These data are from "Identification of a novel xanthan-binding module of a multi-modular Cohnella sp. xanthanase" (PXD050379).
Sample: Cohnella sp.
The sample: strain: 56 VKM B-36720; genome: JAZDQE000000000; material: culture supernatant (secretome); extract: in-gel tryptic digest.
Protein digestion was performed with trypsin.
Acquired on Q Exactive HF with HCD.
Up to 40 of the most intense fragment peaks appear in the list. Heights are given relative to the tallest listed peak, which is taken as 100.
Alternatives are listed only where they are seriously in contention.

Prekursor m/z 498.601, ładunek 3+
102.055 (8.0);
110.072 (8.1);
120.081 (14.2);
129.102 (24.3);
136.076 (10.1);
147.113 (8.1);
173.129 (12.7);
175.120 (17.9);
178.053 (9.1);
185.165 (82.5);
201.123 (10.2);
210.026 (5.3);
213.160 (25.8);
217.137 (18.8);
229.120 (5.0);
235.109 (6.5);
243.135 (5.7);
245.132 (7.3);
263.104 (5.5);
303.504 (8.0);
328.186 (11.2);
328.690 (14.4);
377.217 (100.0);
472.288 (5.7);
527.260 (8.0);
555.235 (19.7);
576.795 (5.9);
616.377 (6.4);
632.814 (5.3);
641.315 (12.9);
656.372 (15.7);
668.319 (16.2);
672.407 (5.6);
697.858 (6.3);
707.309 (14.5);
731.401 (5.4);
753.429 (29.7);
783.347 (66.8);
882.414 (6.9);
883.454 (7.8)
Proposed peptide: VLEVFGK[Methyl]DGQTMR
Certainty: fair, 80%
Alternative assignments: VLEVFGKD[Methyl]GQTMR [speculative, 5%]
Protein match: Dihydrolipoamide acetyltransferase component of pyruvate dehydrogenase complex (KB449_11990, A0ABT6TGI3); Protein positions: 57-69; Measured neutral mass: 1492.781 Da
Peak annotations (top candidate): y1 (175.120); y6 (707.309); y9^2 (527.260); y10^2 (576.795); y11^2 (641.315); y12^2 (697.858); b2 (213.160); a2 (185.165); imm(E) (102.055); imm(F) (120.081)